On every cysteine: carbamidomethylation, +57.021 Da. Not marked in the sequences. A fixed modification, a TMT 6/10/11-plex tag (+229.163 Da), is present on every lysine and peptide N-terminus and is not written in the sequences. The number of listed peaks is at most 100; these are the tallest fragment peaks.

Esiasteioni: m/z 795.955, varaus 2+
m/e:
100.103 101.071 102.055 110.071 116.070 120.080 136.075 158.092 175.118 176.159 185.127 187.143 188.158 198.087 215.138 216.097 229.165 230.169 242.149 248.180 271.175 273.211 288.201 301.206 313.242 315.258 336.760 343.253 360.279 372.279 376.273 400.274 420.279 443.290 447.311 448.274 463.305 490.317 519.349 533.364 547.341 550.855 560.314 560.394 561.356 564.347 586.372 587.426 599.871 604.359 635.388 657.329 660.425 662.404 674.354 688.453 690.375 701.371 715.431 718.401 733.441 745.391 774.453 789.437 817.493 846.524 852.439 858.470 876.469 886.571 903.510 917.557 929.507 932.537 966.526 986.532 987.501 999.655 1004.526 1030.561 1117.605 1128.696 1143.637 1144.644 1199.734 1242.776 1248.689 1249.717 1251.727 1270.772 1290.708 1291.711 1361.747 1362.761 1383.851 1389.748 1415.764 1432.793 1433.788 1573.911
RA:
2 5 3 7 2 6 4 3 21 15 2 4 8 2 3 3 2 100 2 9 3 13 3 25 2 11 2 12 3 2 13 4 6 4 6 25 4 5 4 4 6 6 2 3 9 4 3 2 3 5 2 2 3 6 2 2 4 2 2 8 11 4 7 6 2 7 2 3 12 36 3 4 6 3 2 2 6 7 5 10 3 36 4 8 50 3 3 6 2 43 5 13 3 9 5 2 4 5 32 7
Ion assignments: 175.118: y1 | 288.201: y2 | 560.314: y5 | 674.354: y6 | 745.391: y7 | 858.470: y8 | 929.507: y9 | 1030.561: y10 | 1143.637: y11 | 1290.708: y12 | 301.206: b1 | 448.274: b2 | 561.356: b3 | 662.404: b4 | 733.441: b5 | 846.524: b6 | 917.557: b7 | 158.092: y1-NH3 | 271.175: y2-NH3 | 657.329: y6-NH3 | 715.431: b5-H2O | 273.211: a1 | 420.279: a2 | 533.364: a3 | 120.080: imm(F) | 230.169: cleaved tag
Top hit: AFITALANGNTIR
How sure: fairly confident
Competing matches: -
PTMs: only the fixed ones; Calculated mass: 1589.9092 Da; Explained intensity: 35%; Bonds covered: 10 of 12; Protein: Transducin beta-like protein 2 (NEMVEDRAFT_v1g163150, A7RVB3); Location: 149-161; Species: Nematostella vectensis; Order taken from the database: G9-T11

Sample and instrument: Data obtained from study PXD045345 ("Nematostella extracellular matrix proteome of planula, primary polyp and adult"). Species sampled: Nematostella vectensis. Digestion protease: trypsin. Mass spectrometer used: Q Exactive.